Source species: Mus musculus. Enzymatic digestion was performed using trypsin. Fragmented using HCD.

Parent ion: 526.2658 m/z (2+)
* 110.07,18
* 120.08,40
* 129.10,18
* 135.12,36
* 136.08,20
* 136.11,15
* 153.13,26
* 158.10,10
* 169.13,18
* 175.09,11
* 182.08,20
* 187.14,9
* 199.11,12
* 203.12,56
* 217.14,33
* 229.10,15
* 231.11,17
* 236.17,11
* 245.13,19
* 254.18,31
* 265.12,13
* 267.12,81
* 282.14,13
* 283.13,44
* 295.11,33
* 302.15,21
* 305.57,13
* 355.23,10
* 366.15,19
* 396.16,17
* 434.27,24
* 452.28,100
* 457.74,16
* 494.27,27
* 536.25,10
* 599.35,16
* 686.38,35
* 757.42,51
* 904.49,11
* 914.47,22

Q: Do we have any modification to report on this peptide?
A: Yes; oxidation on M1 and a heavy SILAC label on K9.

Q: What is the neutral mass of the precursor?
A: 1050.517 Da, obtained as 2 × (m/z − 1.00728).

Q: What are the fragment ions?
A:
mz,ion
153.13,y1
254.18,y2
355.23,y3
452.28,y4
599.35,y5
686.38,y6
757.42,y7
904.49,y8
295.11,b2
366.15,b3
135.12,y1-H2O
136.11,y1-NH3
236.17,y2-H2O
434.27,y4-H2O
231.11,b2-CH4SO
302.15,b3-CH4SO
536.25,b5-CH4SO
267.12,a2
494.27,precursor-CH4SO^2+
199.11,int. PT
120.08,immonium F

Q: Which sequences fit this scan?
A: M(ox)FASFPTTK(+6) 0.99